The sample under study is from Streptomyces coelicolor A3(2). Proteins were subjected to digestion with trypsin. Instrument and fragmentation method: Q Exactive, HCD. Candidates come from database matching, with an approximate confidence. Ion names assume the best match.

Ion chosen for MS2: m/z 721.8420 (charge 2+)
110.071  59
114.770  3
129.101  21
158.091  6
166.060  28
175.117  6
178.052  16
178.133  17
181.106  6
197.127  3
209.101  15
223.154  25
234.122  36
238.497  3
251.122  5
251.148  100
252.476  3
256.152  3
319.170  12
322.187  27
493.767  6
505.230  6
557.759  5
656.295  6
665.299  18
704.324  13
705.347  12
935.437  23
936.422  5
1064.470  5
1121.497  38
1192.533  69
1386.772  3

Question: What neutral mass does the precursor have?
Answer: Evaluating 2 × (m/z − 1.00728) gives 1441.669 Da.

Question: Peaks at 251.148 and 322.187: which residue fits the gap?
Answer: Taking the difference yields 71.039, in agreement with alanine (A), residue mass 71.037.

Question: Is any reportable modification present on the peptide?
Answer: No, none to report.

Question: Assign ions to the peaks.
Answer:
110.071 immonium H
158.091 y1-NH3
175.117 y1
181.106 int HA-CO
209.101 int HA
223.154 a2
251.148 b2
319.170 y3
322.187 b3
505.230 y5
656.295 y13-H2O 2+
665.299 y13 2+
705.347 y7
935.437 y9
1064.470 y10
1121.497 y11
1192.533 y12

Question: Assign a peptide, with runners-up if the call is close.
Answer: LHAGETETVGESGR (99%)